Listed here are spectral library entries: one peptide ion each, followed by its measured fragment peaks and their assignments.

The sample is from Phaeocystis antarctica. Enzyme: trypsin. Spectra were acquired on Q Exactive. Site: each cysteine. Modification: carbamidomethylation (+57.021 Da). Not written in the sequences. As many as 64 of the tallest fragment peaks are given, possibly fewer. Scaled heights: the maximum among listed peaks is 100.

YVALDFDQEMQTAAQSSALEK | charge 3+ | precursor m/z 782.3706
171.112 13 internal VA
175.118 13
185.127 26 internal AL
185.164 11
186.087 7
187.070 9
187.143 77
212.102 12
213.159 13
214.117 9
215.138 33
235.106 12 internal DF-28
235.143 100 a2
242.149 11
245.074 10
258.143 21 y2-18
263.100 8 internal DF
263.138 74 b2
276.154 11 y2
299.171 21
300.152 12 internal ALD
311.169 7
313.180 7
334.175 64 b3
339.130 8
341.216 8
382.206 29
389.237 11 y3
398.236 9
400.218 10
460.277 18 y4
495.288 26
506.186 8 internal DFDQ
511.326 8
547.305 12 y5
558.288 11 y11-18^2
562.279 10 b5
594.361 11
621.420 7
634.337 48 y6
635.225 10
709.349 11 b6
712.307 9
740.342 42
745.373 13 y7-17
762.400 42 y7
824.368 8 b7
833.432 79 y8
839.408 30
904.468 49 y9
952.493 45
988.514 11
1005.518 49 y10
1018.559 8
1051.564 25
1081.474 13 b9
1093.534 9
1109.487 22
1115.554 11 y11-18
1133.573 9 y11
1164.646 8
1265.604 9
1349.718 29
1350.725 32
Match probability: 99%